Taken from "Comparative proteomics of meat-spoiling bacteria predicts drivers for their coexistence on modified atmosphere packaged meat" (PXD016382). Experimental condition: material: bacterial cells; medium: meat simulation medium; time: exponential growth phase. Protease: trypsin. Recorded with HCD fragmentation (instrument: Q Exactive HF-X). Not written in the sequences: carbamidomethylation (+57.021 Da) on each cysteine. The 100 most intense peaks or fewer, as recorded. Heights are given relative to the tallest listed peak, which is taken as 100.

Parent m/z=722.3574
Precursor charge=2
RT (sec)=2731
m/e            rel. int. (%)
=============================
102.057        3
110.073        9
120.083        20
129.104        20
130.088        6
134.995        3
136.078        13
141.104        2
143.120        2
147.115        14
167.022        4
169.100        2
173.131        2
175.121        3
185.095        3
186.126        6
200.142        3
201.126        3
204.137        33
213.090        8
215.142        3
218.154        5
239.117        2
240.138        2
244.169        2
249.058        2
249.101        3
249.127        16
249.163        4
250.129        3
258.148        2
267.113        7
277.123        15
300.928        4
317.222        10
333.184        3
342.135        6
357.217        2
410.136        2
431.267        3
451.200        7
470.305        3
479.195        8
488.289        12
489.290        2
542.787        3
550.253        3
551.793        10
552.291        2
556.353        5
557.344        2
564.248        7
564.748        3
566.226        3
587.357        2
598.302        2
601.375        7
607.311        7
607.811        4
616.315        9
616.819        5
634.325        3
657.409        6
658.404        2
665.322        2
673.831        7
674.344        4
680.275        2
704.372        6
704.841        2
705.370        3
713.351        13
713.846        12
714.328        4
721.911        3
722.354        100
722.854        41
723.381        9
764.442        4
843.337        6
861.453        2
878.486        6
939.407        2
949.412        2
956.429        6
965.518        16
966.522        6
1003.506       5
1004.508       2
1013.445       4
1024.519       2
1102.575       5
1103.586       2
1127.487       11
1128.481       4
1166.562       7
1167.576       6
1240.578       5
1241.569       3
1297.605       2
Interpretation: PDEHSNYLGNIGK
Certainty: 99%
PTMs: none | Elemental formula: C62H94N18O22 | Matched intensity: 69% | Bond coverage: 12 of 12 | Peptide ends: one end was not made by the enzyme | Order not shown by the fragments: none
Annotation:
- immonium E, 102.057
- immonium H, 110.073
- y1-18, 129.104
- y1-17, 130.088
- immonium Y, 136.078
- y1, 147.115
- a2, 185.095
- y2-18, 186.126
- y2, 204.137
- b2, 213.090
- int EH-28, 239.117
- int EH-18, 249.101
- int EH, 267.113
- y3, 317.222
- b3, 342.135
- y4, 431.267
- a4, 451.200
- b4, 479.195
- y5, 488.289
- y5 13C, 489.290
- y10-18^2, 542.787
- y10^2, 551.793
- y10^2 13C, 552.291
- b10^2, 564.248
- b10^2 13C, 564.748
- b5, 566.226
- y6, 601.375
- y11-18^2, 607.311
- y11-18^2 13C, 607.811
- y11^2, 616.315
- y11^2 13C, 616.819
- y12-17^2, 665.322
- y12^2, 673.831
- b6, 680.275
- precursor-18^2, 713.351
- precursor^2, 722.354
- precursor^2 13C, 722.854
- y7, 764.442
- b7, 843.337
- y8-17, 861.453
- y8, 878.486
- b8, 956.429
- y9, 965.518
- y9 13C, 966.522
- b9, 1013.445
- y10, 1102.575
- y10 13C, 1103.586
- b10, 1127.487
- b11, 1240.578
- b12, 1297.605